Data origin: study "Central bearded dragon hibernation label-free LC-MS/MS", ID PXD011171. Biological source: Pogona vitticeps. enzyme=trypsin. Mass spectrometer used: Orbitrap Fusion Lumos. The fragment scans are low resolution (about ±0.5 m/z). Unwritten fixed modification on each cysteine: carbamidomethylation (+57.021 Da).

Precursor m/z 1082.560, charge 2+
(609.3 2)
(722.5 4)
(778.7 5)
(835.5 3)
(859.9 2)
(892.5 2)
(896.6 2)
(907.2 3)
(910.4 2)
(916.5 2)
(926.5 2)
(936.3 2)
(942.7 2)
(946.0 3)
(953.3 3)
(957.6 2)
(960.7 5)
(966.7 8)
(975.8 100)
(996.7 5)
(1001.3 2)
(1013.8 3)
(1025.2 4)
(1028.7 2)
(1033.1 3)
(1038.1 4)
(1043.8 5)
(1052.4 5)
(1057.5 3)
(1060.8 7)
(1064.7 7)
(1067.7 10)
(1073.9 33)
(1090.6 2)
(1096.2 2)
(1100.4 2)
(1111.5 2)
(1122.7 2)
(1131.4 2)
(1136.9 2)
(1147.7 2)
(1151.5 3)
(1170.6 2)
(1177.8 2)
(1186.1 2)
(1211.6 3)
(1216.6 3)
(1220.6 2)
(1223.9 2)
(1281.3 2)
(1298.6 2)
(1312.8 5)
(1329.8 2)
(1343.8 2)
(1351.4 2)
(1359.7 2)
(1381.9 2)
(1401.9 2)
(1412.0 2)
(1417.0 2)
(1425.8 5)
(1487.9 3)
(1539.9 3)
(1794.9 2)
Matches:
#1 VDHGAEIITQSPGRSSVASPR	0.99
Mods: none; Explained intensity: 60%; Bonds covered: 9 of 20; Organism: Pogona vitticeps
Interpreted peaks:
mz,ion
609.3,b6
722.5,b7
778.7,y15++
835.5,b8
907.2,y18++
916.5,y9
966.7,y19-H2O++
975.8,y19++
996.7,y10-NH3
1013.8,y10
1033.1,y20++
1064.7,b10
1073.9,precursor-H2O++
1312.8,y13-NH3
1425.8,y14-NH3